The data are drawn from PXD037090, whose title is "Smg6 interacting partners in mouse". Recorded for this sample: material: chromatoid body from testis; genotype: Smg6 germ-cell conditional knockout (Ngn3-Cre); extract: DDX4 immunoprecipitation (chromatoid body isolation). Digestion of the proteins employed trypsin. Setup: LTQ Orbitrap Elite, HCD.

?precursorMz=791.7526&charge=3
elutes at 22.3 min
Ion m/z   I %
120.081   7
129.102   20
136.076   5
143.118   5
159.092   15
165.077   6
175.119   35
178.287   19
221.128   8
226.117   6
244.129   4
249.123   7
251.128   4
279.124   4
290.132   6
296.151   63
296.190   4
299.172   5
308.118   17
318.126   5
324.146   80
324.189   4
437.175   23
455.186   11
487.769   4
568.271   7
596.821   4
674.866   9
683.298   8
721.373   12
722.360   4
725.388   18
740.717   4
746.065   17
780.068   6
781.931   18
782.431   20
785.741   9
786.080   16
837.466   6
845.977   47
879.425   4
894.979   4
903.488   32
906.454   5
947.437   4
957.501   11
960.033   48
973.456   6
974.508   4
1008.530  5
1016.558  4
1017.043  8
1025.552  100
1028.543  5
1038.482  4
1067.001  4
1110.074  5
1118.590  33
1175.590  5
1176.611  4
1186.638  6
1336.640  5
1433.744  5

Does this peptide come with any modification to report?
No, none.

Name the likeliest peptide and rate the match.
HWMLDKLTGVFAPRPSAGPHR
Confidence: 99%

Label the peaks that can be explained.
120.081: F immonium
159.092: W immonium
175.119: y1
226.117: AGP internal
244.129: DK internal
290.132: WM-CO internal
296.151: a2
318.126: WM internal
324.146: b2
437.175: b3-H2O
455.186: b3
487.769: y9^2
568.271: b4
596.821: y11^2
674.866: y13^2
683.298: b5
721.373: y7
725.388: y14^2
746.065: y20^3
781.931: y15^2
782.431: y15^2 M+1
785.741: parent-H2O^3
786.080: parent-NH3^3
837.466: y16-NH3^2
845.977: y16^2
894.979: y17-NH3^2
903.488: y17^2
957.501: y9-NH3
960.033: y18^2
1017.043: y19-NH3^2
1025.552: y19^2
1028.543: y10-NH3
1110.074: y20-NH3^2
1118.590: y20^2